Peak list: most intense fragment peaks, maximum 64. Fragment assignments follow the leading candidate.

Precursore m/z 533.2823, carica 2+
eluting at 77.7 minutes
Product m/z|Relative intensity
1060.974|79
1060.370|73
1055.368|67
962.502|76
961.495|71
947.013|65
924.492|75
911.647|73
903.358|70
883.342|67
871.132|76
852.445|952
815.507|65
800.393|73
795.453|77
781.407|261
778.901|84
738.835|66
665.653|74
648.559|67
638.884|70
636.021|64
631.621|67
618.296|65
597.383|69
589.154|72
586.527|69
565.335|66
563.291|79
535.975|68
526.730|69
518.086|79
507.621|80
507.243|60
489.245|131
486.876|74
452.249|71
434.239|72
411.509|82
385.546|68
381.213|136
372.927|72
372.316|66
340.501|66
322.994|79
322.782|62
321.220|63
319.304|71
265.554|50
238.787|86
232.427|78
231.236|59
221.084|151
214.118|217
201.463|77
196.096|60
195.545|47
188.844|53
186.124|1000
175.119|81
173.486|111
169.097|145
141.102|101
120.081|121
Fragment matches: y3 (381.213) | y4 (452.249) | y5 (565.335) | y7 (781.407) | y8 (852.445) | b2 (214.118) | y4-H2O (434.239) | a2 (186.124) | F immonium (120.081)
Possible peptides:
- NVASEIASFK - 99%
Chemical formula: C47H76N12O16; Calculated mass: 1064.5502 Da; Precursor error: -0.2 ppm; Explained intensity: 41%; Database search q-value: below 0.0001

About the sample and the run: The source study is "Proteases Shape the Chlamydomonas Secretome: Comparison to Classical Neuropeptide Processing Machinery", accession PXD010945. The biological source of the sample is Chlamydomonas reinhardtii. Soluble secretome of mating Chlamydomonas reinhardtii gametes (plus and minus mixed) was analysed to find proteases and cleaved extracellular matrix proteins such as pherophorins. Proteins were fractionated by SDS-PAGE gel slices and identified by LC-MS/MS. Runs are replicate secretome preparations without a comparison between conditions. Experimental condition: material: soluble secretome of mating gametes; extract: SDS-PAGE gel slice, tryptic digest. The peptides come from proteins digested with trypsin. The instrument was Orbitrap Fusion.